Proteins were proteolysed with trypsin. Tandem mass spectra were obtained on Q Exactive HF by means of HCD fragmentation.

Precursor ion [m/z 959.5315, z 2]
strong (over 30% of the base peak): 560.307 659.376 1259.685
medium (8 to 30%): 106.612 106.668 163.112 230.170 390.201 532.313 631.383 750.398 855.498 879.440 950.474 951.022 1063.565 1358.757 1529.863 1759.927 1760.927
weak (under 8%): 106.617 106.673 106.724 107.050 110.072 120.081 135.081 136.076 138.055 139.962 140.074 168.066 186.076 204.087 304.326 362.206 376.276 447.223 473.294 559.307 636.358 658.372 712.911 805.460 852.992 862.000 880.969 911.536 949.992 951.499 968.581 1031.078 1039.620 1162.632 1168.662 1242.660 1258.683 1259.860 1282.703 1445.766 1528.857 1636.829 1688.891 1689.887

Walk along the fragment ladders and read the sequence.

The precursor ion (m/z 959.5315, charge 2+) has a neutral mass of 1917.048 Da.

From a start of water plus a proton (19.018), the y ions read from the C-terminal end:
y1 376.276: +357.258 = K(+229.16)
y2 473.294: +97.018 = N(-17.03)
y3 636.358: +163.064 = Y
y4 750.398: +114.040 = N
y5 879.440: +129.042 = E
y6 950.474: +71.034 = A
y7 1063.565: +113.091 = L/I
y8 1162.632: +99.067 = V
y9 1259.685: +97.053 = P
y10 1358.757: +99.072 = V
y12 1528.857: +170.100 = possibly A + V, or G + L/I
Difference between MH+ and the last y ion: 389.20 = C(+57.02) with the terminal +229.16

b ladder (N-terminus first), start = proton (1.007):
b1 390.201: +389.194 = C(+57.02) with the terminal +229.16
b2 447.223: +57.022 = G
b3 560.307: +113.084 = L/I
b4 659.376: +99.069 = V
b6 855.498: +196.122 = possibly P + V
b7 968.581: +113.083 = L/I
b8 1039.620: +71.039 = A
b9 1168.662: +129.042 = E
b10 1282.703: +114.041 = N
b11 1445.766: +163.063 = Y
MH+ - H2O - last b ion: 454.28 = an unassigned stretch

The matched peptide reads [+229.1629]-C[+57.0215]GLVPVLAENYN[-17.0265]K[+229.1629] and has a calculated mass of 1917.044 Da. The steps do not tell L from I, so the letters chosen there are not shown by the ladders.

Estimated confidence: strong, 90%
Annotation: Imm-Y 136.076, cleaved tag 230.170, a1 362.206, y1 376.276, b1 390.201, b2 447.223, y2 473.294, a3 532.313, b3 560.307, a4 631.383, y3 636.358, b4 659.376, y4 750.398, b6 855.498, y5 879.440, y6 950.474, prec-NH3²⁺ 951.022, b7 968.581, b8 1039.620, y7 1063.565, y8 1162.632, b9 1168.662, y9-NH3 1242.660, y9 1259.685, b10 1282.703, y10 1358.757, b11 1445.766, y12 1528.857, y12+i 1529.863